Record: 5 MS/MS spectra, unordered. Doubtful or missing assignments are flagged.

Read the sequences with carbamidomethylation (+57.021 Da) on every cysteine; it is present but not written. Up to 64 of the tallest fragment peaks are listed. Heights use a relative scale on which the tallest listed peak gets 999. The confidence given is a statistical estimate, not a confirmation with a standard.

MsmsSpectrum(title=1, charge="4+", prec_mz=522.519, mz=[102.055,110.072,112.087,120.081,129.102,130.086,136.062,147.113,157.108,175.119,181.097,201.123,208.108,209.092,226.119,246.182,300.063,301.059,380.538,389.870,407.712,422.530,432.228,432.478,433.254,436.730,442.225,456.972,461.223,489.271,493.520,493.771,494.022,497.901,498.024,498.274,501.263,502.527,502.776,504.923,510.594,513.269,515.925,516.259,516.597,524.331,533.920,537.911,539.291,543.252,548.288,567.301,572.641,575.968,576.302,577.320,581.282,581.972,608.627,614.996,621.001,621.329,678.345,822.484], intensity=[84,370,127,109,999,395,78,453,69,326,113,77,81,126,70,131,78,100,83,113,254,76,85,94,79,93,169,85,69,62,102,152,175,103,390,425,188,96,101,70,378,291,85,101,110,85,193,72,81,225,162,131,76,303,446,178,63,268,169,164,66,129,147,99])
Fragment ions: -
Assignment: no reliable match

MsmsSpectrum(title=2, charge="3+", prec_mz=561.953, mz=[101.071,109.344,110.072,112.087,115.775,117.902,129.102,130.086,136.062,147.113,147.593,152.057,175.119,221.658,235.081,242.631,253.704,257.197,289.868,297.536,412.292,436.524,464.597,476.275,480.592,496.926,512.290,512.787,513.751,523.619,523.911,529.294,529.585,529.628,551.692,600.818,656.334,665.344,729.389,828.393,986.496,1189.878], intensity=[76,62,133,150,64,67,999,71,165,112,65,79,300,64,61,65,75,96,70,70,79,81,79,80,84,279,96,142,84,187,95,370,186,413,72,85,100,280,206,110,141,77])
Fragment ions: -
Assignment: no confident match

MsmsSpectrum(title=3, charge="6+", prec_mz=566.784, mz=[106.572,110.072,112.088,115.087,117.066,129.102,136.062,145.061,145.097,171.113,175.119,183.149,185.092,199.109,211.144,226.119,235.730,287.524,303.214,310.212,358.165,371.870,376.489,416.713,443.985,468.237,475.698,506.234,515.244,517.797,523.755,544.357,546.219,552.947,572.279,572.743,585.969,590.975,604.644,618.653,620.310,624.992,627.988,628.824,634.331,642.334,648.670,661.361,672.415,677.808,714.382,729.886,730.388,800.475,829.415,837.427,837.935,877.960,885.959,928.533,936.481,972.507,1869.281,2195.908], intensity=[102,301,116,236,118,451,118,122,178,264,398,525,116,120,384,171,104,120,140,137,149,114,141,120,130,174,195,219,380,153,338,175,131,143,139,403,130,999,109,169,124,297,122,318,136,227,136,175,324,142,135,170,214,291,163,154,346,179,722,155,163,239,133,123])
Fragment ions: y1 +R = 175.119, y2 +K = 303.214, y4 +QI = 544.357, y5 +Q = 672.415, y6 +Q = 800.475, y7 +Q = 928.533, y10 2+ +HQQ = 661.361, y11 2+ +H = 729.886, y13 2+ +SQ = 837.427, y14 2+ +P = 885.959, y14 3+ = 590.975, y15 2+ +T = 936.481, b2 +GS = 145.061, b11 2+ = 572.743, b13 2+ +PL = 677.808, b11-H3PO4 2+ = 523.755, b12-H3PO4 2+ = 572.279, b13-H3PO4 2+ = 628.824, a2 = 117.066, int(VA) = 171.113, int(PL-CO) = 183.149, int(SP) = 185.092, int(TP) = 199.109, int(PL) = 211.144, int(PQ) = 226.119, int(PLV) = 310.212, int(PHKSSP) = 634.331, imm(H) = 110.072, imm(R-NH3) = 112.088, y11 2+ 13C = 730.388
Assignment: GSAS[Phospho]PHKSSPQPLVATPSQHHQQQQQQIKR
Certainty: 0.60
Close rivals: GSASPHKSS[Phospho]PQPLVATPSQHHQQQQQQIKR - 0.30; GSASPHKS[Phospho]SPQPLVATPSQHHQQQQQQIKR - 0.05
Too few site-determining ions to place the modification firmly.

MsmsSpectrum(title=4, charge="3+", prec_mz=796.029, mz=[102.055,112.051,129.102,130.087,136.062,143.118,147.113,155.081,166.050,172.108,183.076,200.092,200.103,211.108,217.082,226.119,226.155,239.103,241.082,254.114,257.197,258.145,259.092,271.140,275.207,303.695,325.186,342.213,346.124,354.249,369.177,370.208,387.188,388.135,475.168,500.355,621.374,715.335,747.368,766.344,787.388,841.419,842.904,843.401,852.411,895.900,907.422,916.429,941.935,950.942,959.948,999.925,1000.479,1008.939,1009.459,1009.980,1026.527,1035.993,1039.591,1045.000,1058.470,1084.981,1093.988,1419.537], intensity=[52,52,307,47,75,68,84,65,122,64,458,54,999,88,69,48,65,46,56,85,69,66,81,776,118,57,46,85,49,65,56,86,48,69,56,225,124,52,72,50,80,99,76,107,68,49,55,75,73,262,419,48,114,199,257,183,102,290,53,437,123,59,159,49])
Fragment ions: y1 +K = 147.113, y2 +K = 275.207, y4 +PK = 500.355, y7 +SSS[Phospho] = 841.419, y9 +GK = 1026.527, y17 2+ = 1008.939, y18 2+ +V = 1058.470, y19 2+ +A = 1093.988, b2 +AQ = 200.103, b3 +A = 271.140, b4 +V = 370.208, y1-H2O = 129.102, y1-NH3 = 130.087, y2-H2O = 257.197, y14-H3PO4 2+ = 787.388, y16-H3PO4 2+ = 916.429, y17-H3PO4 2+ = 959.948, y17-H2O 2+ = 999.925, y19-H3PO4 2+ = 1045.000, y19-H2O 2+ = 1084.981, b2-NH3 = 183.076, b3-NH3 = 254.114, a2 = 172.108, a4 = 342.213, int(SE) = 217.082, int(PK) = 226.155, int(EE-H2O) = 241.082, int(AVS) = 258.145, int(EE) = 259.092, int(SEE) = 346.124, int(PKK) = 354.249, int(AVSE) = 387.188, int(EEE) = 388.135, int(SEEE) = 475.168, imm(E) = 102.055
Assignment: AQAVSEEEEEEEGKSSS[Phospho]PKKK
Certainty: 0.65
Close rivals: AQAVSEEEEEEEGKS[Phospho]SSPKKK - 0.20; AQAVSEEEEEEEGKSS[Phospho]SPKKK - 0.15
Too few site-determining ions to place the modification firmly.

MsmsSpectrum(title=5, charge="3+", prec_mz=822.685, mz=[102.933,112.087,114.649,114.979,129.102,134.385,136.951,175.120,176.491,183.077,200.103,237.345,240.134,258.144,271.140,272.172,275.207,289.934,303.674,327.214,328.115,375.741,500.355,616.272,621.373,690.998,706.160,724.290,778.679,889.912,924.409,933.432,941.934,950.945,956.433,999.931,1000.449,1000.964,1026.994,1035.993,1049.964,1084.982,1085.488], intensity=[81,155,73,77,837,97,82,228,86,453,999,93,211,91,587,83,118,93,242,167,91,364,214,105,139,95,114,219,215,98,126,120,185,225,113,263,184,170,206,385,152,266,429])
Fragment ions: -
Assignment: unidentified

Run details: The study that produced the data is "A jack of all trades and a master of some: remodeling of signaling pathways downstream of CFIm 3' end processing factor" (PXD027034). The biological source of the sample is Homo sapiens. Instrument: Q Exactive HF.